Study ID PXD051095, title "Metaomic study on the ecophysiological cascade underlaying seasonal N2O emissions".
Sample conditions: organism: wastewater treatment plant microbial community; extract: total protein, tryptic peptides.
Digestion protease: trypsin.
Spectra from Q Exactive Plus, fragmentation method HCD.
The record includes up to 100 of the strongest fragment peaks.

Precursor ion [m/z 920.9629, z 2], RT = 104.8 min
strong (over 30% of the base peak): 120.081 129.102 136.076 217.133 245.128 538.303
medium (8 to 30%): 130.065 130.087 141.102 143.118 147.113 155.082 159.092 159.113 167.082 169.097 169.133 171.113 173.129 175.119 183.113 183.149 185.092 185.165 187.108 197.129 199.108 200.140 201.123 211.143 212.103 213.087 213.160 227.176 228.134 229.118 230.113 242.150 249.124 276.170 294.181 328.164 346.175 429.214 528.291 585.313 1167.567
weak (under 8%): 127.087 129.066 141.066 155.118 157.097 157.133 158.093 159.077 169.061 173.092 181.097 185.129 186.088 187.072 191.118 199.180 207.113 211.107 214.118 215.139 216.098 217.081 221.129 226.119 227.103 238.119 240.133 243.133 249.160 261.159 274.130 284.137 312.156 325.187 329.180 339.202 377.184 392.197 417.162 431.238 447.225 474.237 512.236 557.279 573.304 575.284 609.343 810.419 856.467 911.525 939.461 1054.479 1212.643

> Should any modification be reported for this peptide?
None.

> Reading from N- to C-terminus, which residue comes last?
Lysine, symbol K.

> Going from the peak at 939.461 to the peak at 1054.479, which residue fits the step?
The residue matching the gap of 115.018 is aspartate (D), residue mass 115.027.

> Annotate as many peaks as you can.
{"y1 +K": 147.113, "y2 +F": 294.181, "y4 +PF": 538.303, "y5 +A": 609.343, "y7 +SN": 810.419, "y8 +E": 939.461, "y9 +D": 1054.479, "y10 +L": 1167.567, "b2 +TP": 199.108, "b3 +F": 346.175, "b4 +T": 447.225, "b5 +Q": 575.284, "y1-H2O": 129.102, "y1-NH3": 130.087, "y2-H2O": 276.170, "b2-H2O": 181.097, "b3-H2O": 328.164, "b4-H2O": 429.214, "b5-H2O": 557.279, "a2": 171.113, "TQV internal": 329.180, "FTQ internal": 377.184, "PFF internal": 392.197, "PFTQ internal": 474.237, "PFTQV internal": 573.304, "imm F": 120.081}

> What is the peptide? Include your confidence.
TPFTQVLDESNAPFFK [99%]

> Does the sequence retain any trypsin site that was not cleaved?
The peptide contains none.